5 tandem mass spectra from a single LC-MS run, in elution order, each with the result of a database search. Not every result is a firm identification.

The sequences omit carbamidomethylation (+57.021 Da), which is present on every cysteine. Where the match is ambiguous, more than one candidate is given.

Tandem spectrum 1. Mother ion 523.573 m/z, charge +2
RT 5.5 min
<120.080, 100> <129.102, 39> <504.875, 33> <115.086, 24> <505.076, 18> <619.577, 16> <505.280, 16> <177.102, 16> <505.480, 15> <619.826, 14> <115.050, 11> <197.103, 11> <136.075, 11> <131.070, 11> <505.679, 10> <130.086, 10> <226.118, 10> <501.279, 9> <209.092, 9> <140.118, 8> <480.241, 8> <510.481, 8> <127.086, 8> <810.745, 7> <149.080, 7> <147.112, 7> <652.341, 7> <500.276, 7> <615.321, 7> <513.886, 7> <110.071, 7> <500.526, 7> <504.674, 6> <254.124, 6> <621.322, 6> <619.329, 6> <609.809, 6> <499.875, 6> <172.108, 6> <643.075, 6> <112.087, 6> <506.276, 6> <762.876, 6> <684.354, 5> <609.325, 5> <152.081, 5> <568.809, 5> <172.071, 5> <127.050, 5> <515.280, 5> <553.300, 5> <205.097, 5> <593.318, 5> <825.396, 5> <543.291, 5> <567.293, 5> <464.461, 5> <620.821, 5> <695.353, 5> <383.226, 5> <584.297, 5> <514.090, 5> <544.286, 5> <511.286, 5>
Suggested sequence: no peptide assigned

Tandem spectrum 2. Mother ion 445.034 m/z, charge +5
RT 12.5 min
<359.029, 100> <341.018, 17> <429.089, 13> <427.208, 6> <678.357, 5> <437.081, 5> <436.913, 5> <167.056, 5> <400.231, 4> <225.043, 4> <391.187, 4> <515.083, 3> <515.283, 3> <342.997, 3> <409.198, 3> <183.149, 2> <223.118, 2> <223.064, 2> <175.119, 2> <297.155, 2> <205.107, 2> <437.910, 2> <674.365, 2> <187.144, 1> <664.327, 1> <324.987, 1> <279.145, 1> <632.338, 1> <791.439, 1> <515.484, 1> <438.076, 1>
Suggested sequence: no reliable match

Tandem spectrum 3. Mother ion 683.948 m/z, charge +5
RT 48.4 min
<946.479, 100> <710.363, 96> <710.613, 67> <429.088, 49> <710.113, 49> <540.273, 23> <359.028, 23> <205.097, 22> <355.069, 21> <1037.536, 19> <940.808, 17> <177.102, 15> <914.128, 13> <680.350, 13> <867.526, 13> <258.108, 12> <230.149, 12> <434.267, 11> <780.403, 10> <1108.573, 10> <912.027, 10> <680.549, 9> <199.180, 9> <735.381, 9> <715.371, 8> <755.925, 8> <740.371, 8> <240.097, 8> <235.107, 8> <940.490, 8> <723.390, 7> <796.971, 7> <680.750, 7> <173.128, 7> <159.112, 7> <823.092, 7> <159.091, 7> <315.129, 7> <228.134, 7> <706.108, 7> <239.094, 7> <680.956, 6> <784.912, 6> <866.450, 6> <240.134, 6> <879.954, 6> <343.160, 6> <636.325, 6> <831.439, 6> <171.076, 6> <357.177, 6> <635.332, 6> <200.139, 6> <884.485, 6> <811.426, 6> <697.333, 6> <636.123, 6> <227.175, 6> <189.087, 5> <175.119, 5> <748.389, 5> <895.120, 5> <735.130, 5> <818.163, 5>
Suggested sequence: FGSTSVPGSEKLFRSQLDATIDFARQVNCGK
Certainty: tentative
Peak annotations: 540.273 -> y9++, 740.371 -> y13++, 780.403 -> y20+++, 823.092 -> y21+++, 895.120 -> y23+++, 914.128 -> y24+++, 946.479 -> y25+++, 205.097 -> b2, 177.102 -> a2, 680.350 -> parent-H2O^5, 680.549 -> parent-NH3^5, 357.177 -> QLD internal, 680.750 -> parent-NH3^5 isotope, 680.956 -> parent-NH3^5 2nd isotope

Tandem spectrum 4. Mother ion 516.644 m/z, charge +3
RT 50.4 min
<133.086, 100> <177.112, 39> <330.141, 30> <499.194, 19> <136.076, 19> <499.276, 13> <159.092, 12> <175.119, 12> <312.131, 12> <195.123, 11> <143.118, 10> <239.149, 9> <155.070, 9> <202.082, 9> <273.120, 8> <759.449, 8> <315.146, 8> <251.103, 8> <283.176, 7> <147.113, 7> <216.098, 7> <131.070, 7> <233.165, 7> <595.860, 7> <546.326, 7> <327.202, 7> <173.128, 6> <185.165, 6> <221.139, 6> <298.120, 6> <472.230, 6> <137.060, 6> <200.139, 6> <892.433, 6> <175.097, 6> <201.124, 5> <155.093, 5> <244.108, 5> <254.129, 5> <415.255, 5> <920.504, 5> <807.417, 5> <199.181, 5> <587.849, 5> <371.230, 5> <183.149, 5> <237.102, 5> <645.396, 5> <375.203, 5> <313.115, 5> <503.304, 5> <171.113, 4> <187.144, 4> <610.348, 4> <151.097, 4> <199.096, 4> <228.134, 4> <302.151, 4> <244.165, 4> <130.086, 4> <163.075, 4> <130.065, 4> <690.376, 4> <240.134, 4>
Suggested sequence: no peptide assigned

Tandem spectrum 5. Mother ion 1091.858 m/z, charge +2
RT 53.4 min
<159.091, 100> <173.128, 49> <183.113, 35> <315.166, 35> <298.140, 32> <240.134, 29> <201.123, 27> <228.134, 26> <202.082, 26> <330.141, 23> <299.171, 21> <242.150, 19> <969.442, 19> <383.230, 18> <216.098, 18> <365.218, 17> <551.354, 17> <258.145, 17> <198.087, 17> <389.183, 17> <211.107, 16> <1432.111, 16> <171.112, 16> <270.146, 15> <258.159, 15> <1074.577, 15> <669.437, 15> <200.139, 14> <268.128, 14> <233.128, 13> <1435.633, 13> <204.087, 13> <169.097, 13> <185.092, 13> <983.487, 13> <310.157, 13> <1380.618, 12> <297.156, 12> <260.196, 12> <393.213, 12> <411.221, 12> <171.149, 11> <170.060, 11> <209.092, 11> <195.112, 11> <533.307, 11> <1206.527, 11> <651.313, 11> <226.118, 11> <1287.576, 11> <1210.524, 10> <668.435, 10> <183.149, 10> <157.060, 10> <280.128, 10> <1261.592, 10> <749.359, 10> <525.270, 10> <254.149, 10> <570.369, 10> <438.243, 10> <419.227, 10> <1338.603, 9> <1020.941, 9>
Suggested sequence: no confident match

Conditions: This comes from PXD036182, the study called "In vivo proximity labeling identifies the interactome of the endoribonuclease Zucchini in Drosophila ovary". Sample organism: Drosophila melanogaster. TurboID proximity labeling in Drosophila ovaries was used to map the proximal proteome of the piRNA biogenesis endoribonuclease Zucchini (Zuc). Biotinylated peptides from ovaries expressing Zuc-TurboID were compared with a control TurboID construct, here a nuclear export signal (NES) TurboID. Recorded for this sample: material: ovary; genotype: transgenic Zucchini-TurboID; treatment: bait: Zucchini-TurboID; extract: streptavidin-enriched biotinylated peptides. Digestion enzyme: trypsin. Peptides were fragmented with HCD and the spectra were recorded on Orbitrap Eclipse.